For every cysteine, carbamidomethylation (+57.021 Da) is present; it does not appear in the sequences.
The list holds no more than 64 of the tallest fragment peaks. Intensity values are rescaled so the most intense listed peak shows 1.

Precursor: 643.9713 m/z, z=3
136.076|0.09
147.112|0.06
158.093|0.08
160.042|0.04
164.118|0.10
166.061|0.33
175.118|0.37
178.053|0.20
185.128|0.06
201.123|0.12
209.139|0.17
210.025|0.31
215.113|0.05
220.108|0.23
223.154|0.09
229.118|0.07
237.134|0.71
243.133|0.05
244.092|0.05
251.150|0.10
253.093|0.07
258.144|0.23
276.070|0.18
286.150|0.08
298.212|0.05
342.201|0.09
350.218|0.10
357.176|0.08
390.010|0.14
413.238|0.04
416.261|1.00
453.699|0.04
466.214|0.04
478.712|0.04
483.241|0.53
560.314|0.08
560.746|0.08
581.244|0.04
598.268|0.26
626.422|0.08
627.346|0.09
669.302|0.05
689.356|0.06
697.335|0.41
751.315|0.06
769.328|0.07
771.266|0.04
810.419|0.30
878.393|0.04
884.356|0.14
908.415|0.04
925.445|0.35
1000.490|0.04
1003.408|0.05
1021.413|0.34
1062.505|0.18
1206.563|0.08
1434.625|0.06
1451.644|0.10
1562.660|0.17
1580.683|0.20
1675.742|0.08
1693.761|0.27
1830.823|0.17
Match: VHLENMGSHDIVDGNHR
Confidence: 0.99
Other possibilities: nothing close
Mods: none | Chemical formula: C79H124N28O27S | Mass error: +0.5 ppm | Intensity explained: 55% | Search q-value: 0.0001
Marked peaks: y1-NH3 (158.093), y1 (175.118), int(DI-CO) (201.123), a2 (209.139), int(HL-CO) (223.154), int(DI) (229.118), b2 (237.134), int(LE) (243.133), int(EN) (244.092), int(HL) (251.150), int(HD) (253.093), b3 (350.218), int(LEN) (357.176), y4-NH3 (466.214), y4 (483.241), b10^2+ (560.746), y5-NH3 (581.244), y5 (598.268), y12^2+ (669.302), y6 (697.335), y7 (810.419), b16^2+ (878.393), y8-NH3 (908.415), y8 (925.445), y9 (1062.505), y11 (1206.563), y13-NH3 (1434.625), y13 (1451.644), y14-H2O (1562.660), y14 (1580.683), y15-H2O (1675.742), y15 (1693.761), y16 (1830.823)

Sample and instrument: The sample analysed here came from Rattus norvegicus. Sample conditions: material: bone marrow mesenchymal stem cells (lysate); pull-down: IgG control; extract: immunoprecipitate. For digestion, trypsin was used. Run on Q Exactive. Fragment m/z values are singly charged equivalents where a charge could be assigned, and as recorded otherwise.